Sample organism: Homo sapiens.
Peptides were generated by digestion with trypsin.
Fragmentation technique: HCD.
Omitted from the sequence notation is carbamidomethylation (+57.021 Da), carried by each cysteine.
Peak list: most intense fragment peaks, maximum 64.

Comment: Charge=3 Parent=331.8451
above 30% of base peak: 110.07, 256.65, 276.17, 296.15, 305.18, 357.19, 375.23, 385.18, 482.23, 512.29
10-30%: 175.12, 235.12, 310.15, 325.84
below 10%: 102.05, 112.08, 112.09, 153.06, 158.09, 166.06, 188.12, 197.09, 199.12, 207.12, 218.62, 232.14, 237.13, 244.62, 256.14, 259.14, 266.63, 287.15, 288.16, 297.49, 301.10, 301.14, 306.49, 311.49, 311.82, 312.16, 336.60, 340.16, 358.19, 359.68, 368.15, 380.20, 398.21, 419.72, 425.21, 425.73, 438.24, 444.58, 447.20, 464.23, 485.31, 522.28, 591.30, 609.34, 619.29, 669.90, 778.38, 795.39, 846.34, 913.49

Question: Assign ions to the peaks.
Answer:
- y1 +R, 175.12
- y2 +T, 276.17
- y3 +V, 375.23
- y3++, 188.12
- y4 +H, 512.29
- y4++, 256.65
- y5 +P, 609.34
- y5++, 305.18
- y7++ +GE, 398.21
- b1 +(ac)-R, 199.12
- b2 +G, 256.14
- b3 +E, 385.18
- b4 +P, 482.23
- b5 +H, 619.29
- b5++, 310.15
- b6++ +V, 359.68
- y1-NH3, 158.09
- y2-NH3, 259.14
- y7-NH3, 778.38
- b3-NH3, 368.15
- b4-H2O, 464.23
- b5-H2O++, 301.14
- a3, 357.19
- a5, 591.30
- precursor-H2O+++, 325.84
- internal PH-CO, 207.12
- internal PH, 235.12
- internal HV, 237.13
- Imm-E, 102.05
- Imm-H, 110.07
- Imm-R-NH3, 112.09

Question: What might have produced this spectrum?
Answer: {"(ac)-RGEPHVTR": "99%"}

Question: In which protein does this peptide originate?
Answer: Serine/threonine-protein phosphatase 2A catalytic subunit alpha isoform (PPP2CA, P67775), residues 295 to 302 (shared; other genes: 1).

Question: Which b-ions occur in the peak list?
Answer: b1, b2, b3, b4, b5 and b6.

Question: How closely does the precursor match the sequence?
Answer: Computed m/z 331.8457, giving -1.7 ppm error.